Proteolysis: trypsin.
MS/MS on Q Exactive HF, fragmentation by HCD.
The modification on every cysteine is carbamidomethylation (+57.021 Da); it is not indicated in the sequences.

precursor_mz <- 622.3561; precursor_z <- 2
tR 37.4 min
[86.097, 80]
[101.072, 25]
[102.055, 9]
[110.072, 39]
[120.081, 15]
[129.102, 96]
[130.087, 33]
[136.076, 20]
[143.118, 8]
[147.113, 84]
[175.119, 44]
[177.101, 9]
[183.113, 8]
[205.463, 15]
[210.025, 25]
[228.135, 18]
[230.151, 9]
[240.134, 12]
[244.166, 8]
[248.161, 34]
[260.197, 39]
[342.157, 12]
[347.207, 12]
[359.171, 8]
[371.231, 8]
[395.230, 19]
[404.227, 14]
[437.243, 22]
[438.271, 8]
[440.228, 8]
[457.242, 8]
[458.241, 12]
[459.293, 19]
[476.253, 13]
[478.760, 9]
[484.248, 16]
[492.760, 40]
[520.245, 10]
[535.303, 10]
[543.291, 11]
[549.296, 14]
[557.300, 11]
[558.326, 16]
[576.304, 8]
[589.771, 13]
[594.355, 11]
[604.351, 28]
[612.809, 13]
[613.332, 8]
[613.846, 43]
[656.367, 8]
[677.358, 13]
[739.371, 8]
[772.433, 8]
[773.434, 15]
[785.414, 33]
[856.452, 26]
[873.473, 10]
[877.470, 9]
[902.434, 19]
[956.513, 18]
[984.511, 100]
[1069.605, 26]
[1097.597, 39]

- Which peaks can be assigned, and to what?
  86.10	imm. L/I
101.07	imm. Q
102.06	imm. E
129.10	y1-H2O+
130.09	y1-NH3+
147.11	y1+
260.20	y2+
371.23	y3-NH3+
459.29	y4+
484.25	b8-NH3++
492.76	b8++
535.30	y9-H2O++
543.29	b4+
549.30	b9++
613.85	precursor-NH3++
656.37	b5+
785.41	b6+
856.45	b7+
956.51	a8+
984.51	b8+
1069.61	a9+
1097.60	b9+

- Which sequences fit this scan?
  1. RKEEIEAQIK | high, 99%